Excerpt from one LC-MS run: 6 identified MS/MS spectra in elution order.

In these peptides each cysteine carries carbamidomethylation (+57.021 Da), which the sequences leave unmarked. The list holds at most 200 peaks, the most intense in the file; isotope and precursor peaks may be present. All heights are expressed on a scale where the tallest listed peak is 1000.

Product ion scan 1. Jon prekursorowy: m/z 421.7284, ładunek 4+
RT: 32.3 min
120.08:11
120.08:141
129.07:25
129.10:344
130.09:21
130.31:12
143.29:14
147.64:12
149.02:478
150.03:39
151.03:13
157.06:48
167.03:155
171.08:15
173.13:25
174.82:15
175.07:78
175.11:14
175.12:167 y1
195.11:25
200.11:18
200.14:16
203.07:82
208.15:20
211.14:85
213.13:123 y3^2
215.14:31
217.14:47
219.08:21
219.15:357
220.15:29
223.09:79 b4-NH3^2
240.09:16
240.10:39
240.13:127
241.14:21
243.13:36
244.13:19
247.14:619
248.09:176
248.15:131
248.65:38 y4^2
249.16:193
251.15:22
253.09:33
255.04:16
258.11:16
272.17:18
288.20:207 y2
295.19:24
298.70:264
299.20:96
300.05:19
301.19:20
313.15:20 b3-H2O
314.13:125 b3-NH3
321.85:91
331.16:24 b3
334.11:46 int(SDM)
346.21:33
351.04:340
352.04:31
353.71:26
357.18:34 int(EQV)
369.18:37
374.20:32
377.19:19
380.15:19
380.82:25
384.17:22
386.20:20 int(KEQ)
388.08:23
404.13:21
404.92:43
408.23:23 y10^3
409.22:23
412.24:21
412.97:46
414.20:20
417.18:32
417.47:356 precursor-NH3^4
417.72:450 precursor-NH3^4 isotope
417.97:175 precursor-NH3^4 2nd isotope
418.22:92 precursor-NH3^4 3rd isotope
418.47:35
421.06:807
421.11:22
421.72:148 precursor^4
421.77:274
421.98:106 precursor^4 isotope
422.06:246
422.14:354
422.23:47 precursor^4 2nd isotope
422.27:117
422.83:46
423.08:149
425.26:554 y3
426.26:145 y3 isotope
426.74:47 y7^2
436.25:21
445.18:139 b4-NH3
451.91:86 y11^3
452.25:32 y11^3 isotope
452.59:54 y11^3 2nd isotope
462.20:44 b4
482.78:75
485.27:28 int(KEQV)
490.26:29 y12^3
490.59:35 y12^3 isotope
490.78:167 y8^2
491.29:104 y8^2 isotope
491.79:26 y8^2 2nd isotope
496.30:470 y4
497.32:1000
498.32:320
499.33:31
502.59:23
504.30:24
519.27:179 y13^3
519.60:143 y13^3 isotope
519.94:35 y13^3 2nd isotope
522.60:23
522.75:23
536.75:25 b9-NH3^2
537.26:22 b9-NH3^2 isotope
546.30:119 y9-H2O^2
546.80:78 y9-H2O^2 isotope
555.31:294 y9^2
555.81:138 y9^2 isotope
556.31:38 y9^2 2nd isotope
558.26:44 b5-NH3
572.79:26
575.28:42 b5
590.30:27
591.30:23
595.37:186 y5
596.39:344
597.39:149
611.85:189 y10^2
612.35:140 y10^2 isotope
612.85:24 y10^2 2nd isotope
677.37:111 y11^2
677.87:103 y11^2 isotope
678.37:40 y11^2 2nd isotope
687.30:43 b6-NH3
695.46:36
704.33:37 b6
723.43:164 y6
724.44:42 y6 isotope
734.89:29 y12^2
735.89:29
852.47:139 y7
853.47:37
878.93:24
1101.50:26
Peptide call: KSDMLEKEQVAHIR
Assignment confidence: confident
Chemical formula: C71H122N22O23S; Species: Homo sapiens

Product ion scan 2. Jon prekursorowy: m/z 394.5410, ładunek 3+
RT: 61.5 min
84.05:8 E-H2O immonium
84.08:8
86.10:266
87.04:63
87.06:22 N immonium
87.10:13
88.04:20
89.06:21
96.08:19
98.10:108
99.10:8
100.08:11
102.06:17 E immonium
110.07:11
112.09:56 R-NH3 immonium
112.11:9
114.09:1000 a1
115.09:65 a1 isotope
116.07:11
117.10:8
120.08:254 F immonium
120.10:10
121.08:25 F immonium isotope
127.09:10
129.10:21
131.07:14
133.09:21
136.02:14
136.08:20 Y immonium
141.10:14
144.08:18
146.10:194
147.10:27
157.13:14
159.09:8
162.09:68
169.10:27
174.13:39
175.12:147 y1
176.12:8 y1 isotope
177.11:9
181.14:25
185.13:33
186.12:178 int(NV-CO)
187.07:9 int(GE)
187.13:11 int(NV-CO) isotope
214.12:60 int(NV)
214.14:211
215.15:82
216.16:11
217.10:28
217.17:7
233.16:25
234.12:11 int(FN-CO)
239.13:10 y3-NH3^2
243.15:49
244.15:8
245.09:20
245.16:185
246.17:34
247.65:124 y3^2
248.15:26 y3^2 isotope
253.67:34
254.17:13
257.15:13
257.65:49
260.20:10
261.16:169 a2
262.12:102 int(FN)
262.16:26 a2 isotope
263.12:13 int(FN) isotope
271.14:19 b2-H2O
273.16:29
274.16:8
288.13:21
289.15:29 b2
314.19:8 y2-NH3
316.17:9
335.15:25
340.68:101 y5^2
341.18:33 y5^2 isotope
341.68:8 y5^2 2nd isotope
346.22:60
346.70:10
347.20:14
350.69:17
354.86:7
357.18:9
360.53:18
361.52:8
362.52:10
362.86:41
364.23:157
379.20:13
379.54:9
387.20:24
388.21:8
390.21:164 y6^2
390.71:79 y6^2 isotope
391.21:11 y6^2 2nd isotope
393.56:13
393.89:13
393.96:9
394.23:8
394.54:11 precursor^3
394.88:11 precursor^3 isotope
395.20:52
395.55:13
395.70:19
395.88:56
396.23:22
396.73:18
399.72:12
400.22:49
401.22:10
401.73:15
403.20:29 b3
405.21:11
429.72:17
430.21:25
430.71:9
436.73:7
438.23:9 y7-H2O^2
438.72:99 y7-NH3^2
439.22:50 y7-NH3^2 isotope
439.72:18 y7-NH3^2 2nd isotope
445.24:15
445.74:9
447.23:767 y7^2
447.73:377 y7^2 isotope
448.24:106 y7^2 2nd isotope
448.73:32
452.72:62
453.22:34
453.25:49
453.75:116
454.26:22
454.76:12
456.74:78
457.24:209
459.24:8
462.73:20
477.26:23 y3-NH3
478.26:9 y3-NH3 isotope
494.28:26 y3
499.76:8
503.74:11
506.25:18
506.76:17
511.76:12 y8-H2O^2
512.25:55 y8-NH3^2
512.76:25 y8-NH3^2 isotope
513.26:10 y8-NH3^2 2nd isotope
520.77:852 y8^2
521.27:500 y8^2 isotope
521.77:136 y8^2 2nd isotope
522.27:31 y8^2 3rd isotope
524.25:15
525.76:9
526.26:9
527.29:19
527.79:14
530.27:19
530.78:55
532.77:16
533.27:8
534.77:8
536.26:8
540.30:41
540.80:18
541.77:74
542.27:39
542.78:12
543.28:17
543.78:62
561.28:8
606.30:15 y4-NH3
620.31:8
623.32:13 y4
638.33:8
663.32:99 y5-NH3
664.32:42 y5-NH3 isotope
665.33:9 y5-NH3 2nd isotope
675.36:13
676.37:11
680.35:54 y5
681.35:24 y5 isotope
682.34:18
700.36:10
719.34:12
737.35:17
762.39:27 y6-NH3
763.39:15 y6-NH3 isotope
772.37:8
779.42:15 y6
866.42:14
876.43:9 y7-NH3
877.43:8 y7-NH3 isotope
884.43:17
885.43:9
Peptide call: [Acetyl]-VFNVGEYRR
Assignment confidence: confident
Chemical formula: C53H80N16O15; Species: Homo sapiens

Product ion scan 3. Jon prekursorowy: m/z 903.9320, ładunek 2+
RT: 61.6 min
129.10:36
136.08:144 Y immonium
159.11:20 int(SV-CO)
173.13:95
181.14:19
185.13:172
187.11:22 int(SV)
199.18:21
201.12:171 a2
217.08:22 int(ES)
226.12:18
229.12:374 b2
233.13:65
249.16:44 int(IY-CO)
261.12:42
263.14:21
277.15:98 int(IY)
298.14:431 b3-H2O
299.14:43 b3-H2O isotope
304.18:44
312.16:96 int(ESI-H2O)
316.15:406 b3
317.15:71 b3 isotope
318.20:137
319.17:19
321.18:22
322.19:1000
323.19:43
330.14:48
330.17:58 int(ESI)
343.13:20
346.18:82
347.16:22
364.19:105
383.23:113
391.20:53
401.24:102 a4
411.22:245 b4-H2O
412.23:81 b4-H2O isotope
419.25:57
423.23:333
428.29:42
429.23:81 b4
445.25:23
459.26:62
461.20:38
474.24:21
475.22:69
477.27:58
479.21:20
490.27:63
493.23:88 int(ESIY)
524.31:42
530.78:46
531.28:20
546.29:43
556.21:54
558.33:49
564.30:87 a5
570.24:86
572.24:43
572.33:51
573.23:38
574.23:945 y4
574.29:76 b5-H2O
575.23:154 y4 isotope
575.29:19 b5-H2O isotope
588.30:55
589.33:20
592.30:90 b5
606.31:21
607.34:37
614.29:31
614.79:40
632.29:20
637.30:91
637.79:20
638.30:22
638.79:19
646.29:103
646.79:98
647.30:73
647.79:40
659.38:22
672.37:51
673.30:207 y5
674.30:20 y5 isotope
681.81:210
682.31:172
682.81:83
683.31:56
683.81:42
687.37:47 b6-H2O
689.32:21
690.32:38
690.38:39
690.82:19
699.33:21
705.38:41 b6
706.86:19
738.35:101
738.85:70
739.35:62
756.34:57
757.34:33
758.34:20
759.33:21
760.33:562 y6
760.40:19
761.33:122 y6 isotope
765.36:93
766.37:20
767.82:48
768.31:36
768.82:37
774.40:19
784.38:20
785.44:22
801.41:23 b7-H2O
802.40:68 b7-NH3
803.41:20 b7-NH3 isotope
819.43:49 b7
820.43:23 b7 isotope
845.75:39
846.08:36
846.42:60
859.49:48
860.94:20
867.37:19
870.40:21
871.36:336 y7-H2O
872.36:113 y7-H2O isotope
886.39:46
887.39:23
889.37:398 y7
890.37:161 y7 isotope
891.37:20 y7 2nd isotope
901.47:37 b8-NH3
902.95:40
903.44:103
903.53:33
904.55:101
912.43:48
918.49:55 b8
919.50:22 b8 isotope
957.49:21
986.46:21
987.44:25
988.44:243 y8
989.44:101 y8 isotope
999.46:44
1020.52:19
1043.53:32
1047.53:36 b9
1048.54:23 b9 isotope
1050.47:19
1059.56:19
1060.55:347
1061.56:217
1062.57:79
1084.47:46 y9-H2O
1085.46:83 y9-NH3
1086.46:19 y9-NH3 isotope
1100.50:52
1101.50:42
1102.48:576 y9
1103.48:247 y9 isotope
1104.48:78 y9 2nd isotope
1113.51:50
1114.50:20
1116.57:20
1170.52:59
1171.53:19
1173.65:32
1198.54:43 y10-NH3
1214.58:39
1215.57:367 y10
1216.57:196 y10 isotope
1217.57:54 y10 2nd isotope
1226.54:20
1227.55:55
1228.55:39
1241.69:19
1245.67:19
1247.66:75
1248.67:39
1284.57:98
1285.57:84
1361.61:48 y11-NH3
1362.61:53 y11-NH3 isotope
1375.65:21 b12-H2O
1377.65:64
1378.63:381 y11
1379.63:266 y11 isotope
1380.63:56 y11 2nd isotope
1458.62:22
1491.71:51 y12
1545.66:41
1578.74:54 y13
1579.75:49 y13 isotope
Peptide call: VESIYLNVESVCTHR[Deamidated]
Assignment confidence: probable
Chemical formula: C77H123N21O27S; Species: Homo sapiens

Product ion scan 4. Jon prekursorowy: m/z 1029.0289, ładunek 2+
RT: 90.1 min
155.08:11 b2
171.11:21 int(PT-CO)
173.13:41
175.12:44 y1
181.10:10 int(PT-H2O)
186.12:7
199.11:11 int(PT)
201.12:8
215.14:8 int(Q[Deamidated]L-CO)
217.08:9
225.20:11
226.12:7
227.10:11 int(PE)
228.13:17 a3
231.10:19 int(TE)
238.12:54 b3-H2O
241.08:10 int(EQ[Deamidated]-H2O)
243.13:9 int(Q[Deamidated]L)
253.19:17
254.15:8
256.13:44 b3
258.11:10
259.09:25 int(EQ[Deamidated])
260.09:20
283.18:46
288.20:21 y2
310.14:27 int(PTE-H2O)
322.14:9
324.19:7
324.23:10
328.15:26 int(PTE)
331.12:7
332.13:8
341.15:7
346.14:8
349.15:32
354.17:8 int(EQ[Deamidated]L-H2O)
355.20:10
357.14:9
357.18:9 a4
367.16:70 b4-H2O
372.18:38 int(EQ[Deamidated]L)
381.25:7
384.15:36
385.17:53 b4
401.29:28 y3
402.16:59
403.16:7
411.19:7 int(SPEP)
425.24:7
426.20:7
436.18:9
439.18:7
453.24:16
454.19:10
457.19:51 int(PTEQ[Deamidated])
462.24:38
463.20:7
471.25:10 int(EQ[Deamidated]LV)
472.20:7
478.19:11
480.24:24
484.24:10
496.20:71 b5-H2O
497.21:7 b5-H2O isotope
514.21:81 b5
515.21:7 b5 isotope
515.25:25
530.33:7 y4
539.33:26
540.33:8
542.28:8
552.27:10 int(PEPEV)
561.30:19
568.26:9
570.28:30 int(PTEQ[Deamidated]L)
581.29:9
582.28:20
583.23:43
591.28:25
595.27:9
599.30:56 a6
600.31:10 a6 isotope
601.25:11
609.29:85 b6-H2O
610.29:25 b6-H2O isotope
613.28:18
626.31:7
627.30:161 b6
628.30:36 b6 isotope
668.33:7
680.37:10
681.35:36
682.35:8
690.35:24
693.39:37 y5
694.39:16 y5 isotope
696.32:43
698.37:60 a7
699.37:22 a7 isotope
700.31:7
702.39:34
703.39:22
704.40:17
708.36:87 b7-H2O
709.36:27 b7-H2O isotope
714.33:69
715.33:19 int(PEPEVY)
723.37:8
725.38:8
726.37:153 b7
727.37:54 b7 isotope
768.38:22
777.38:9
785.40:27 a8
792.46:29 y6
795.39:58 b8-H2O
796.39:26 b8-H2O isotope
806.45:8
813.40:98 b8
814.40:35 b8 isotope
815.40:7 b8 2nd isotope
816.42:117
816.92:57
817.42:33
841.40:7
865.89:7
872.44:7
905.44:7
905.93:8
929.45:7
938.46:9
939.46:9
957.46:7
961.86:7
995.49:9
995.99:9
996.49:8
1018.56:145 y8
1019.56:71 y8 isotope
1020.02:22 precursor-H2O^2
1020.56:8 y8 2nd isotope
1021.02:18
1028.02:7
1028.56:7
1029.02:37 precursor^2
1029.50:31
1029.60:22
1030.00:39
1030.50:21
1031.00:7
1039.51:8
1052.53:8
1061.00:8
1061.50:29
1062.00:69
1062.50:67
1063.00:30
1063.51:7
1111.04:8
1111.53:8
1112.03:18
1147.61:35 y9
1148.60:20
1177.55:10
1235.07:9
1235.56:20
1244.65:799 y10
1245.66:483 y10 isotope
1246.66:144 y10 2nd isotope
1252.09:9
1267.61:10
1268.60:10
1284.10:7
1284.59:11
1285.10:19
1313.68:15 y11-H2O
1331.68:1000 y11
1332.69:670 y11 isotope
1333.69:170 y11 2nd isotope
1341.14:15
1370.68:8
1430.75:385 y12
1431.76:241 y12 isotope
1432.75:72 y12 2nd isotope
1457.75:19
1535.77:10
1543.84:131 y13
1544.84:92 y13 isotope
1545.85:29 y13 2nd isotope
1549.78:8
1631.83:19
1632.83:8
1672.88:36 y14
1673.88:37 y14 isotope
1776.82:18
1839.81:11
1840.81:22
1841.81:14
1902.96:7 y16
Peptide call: GPTEQ[Deamidated]LVSPEPEVYEILR
Assignment confidence: confident
Chemical formula: C92H145N21O32; Species: Homo sapiens

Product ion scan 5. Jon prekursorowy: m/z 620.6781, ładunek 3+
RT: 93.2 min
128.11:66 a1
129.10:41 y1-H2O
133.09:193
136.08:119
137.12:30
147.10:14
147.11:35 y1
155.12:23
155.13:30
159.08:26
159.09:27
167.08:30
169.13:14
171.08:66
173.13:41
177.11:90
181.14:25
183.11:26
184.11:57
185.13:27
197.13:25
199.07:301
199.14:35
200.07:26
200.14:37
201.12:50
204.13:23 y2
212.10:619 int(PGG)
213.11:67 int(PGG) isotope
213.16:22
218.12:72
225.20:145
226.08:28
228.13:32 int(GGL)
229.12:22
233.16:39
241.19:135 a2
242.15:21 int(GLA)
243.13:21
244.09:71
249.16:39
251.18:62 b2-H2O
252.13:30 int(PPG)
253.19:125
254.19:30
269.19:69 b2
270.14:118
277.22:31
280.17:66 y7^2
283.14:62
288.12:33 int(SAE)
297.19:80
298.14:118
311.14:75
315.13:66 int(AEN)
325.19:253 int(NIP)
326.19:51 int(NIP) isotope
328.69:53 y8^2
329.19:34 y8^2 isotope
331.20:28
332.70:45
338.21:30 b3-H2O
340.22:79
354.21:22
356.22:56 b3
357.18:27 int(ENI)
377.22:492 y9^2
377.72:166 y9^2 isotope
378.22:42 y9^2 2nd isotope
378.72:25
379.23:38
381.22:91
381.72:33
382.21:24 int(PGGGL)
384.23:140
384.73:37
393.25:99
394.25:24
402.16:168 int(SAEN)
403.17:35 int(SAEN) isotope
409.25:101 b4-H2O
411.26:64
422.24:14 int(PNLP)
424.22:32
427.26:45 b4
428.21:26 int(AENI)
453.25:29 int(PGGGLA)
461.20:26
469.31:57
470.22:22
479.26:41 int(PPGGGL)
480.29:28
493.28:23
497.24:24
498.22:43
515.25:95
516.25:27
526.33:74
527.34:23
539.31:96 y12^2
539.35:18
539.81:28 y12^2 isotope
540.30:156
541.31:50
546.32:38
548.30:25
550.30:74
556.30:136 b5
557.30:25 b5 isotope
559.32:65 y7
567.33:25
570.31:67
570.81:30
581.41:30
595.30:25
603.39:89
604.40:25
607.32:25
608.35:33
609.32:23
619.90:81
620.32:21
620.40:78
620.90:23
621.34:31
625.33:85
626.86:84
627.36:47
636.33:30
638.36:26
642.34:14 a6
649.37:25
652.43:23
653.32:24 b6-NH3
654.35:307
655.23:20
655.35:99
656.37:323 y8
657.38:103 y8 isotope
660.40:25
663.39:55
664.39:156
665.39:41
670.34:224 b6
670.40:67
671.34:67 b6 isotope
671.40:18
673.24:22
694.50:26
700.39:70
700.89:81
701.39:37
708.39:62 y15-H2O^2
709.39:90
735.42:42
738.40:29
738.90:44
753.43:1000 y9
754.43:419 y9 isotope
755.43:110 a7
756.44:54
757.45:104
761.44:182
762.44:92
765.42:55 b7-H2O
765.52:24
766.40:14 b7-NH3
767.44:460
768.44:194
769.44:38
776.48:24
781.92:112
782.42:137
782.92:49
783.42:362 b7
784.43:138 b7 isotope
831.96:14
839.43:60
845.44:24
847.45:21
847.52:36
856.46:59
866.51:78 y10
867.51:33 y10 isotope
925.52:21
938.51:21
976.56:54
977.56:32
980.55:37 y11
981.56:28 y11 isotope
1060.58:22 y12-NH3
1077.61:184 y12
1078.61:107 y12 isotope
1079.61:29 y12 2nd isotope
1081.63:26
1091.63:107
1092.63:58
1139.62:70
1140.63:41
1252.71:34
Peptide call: [Acetyl]-ILSAENIPNLPPGGGLAGK
Assignment confidence: confident
Chemical formula: C83H138N22O26; Species: Homo sapiens

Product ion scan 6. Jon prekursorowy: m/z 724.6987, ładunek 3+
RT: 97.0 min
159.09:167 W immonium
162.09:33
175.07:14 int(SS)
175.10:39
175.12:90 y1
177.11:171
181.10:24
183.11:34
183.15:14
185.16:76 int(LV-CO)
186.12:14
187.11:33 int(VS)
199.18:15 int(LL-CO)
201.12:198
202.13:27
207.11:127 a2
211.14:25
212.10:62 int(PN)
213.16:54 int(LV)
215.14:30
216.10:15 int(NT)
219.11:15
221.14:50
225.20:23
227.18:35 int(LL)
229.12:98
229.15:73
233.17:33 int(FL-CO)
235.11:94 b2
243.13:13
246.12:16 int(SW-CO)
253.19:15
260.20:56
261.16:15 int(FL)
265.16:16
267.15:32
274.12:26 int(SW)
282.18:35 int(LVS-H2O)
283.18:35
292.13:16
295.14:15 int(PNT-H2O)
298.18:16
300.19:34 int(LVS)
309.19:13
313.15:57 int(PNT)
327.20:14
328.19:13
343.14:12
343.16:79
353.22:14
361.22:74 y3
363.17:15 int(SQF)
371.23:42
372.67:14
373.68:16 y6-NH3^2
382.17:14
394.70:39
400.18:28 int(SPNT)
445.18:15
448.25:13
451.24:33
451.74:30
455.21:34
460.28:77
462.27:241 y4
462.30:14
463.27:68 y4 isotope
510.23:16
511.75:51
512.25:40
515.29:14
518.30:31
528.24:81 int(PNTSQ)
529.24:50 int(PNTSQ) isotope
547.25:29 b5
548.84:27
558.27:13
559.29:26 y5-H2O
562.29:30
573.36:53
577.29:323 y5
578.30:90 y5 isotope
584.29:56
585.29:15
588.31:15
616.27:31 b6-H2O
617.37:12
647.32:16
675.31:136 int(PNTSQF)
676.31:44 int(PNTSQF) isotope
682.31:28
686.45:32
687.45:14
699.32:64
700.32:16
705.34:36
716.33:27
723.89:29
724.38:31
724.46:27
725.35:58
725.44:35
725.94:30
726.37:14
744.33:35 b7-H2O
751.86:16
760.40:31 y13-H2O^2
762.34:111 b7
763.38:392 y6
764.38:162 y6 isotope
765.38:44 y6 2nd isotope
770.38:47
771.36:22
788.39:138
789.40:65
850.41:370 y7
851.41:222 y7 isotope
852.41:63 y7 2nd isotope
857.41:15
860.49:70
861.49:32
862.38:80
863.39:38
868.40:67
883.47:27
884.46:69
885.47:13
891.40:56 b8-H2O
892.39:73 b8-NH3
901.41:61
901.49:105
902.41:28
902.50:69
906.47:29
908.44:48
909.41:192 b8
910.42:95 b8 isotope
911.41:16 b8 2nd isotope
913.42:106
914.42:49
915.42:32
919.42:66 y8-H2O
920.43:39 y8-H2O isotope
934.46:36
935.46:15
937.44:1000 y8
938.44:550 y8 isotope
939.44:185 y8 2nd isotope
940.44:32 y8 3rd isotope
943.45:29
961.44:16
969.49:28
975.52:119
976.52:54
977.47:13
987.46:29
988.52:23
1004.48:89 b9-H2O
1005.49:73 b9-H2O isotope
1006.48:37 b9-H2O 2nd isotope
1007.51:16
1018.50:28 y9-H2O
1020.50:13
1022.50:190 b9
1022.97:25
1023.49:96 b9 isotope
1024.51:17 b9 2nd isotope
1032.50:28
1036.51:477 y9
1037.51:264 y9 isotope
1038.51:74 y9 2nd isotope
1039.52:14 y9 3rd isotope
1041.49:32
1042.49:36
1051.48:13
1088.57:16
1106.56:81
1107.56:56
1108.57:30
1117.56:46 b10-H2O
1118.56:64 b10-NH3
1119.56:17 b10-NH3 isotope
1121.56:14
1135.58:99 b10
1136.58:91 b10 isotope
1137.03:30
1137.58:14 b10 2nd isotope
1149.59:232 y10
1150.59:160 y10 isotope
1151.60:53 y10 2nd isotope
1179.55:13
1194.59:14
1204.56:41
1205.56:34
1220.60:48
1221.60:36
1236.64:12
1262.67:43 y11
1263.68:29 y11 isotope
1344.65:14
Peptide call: FSPNTSQFLLVSSWDTSVR picked at isotope +1
Assignment confidence: probable
Chemical formula: C98H147N25O31; Species: Homo sapiens

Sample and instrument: Material from Homo sapiens was analysed. Conditions of this sample: strain: A549; material: cells; treatment: TNF-alpha; extract: FLAG-TNF receptor complex pull-down, in-gel digestion; method: SILAC labelling; fraction: 5. The protease used was trypsin. Ion dissociation was performed by HCD.